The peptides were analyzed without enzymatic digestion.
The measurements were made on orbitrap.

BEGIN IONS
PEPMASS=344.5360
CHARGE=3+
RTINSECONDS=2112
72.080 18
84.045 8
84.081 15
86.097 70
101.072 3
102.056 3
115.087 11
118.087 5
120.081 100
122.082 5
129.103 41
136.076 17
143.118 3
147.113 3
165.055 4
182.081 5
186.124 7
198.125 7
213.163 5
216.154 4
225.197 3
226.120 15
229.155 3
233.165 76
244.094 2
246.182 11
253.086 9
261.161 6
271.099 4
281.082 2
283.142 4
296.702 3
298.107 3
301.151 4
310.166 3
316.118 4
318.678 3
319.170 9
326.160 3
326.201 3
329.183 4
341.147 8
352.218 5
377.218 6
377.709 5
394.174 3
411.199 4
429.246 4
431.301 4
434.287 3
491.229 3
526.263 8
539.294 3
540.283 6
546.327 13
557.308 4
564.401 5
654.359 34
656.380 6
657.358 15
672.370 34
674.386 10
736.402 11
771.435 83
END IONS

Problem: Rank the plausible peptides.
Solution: {"FIPQDGKKV": "99%"}

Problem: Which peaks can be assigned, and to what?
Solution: 118.087 y1+, 246.182 y2+, 431.301 y4+, 216.154 y4++, 546.327 y5+, 674.386 y6+, 771.435 y7+, 261.161 b2+, 229.155 y2-NH3+, 656.380 y6-H2O+, 657.358 y6-NH3+, 329.183 y6-NH3++, 377.218 y7-H2O++, 377.709 y7-NH3++, 233.165 a2+, 186.124 int GK, 198.125 int PQ-CO, 226.120 int PQ, 244.094 int QD, 301.151 int DGK, 341.147 int PQD, 429.246 int DGKK, 526.263 int PQDGK, 654.359 int PQDGKK, 72.080 Imm-V, 84.045 Imm-Q-NH3, 84.081 Imm-K-NH3, 86.097 Imm-L/I, 101.072 Imm-Q, 120.081 Imm-F

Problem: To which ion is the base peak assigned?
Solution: m/z 120.081: Imm-F, the immonium ion of phenylalanine.